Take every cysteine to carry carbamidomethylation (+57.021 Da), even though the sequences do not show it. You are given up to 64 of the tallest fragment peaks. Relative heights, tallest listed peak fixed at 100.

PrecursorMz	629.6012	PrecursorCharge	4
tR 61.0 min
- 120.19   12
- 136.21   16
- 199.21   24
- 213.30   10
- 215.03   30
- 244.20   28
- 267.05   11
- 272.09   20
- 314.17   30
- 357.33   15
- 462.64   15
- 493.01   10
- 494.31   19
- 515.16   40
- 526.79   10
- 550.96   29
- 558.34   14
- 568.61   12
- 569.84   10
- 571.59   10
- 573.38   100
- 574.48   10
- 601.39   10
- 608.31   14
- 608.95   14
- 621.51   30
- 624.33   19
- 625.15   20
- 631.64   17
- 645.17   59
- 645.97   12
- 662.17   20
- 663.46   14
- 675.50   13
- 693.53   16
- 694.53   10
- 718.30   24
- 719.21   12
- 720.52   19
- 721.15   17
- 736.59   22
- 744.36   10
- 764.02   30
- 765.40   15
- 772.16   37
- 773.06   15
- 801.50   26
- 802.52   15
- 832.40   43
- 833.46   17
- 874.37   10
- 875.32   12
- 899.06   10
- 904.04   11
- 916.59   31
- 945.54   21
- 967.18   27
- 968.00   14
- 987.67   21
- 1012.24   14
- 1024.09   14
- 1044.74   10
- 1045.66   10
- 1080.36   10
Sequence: ILHEAFYVASHGRPGPVVIDLPK (firm)
Modifications: none
Elemental formula: C118H183N31O30
Calculated mass: 2514.3747 Da
Mass error: +0.4 ppm
Matched intensity: 29%
Cleavages seen: 11 of 22
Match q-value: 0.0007
Measured neutral mass: 2514.376 Da
Identified fragments: 120.19 [imm. F] | 136.21 [imm. Y] | 199.21 [a2] | 244.20 [y2] | 357.33 [y3] | 515.16 [y15+++] | 624.33 [y12++] | 663.46 [b12++] | 718.30 [y20+++] | 736.59 [y14++] | 764.02 [y21+++] | 765.40 [y7-H2O] | 772.16 [y15++] | 874.37 [b7] | 916.59 [b17++] | 1012.24 [y19++] | 1044.74 [b9] | 1080.36 [b20++]

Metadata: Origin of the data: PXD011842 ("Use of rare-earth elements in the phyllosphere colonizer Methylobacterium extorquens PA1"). Species sampled: Methylorubrum extorquens PA1. The sample: strain: PA1; material: bacterial cells. The peptides result from digestion with trypsin. Precursors were fragmented using HCD; instrument: Orbitrap Fusion. Fragment masses are of low resolution, good to about 0.5 m/z.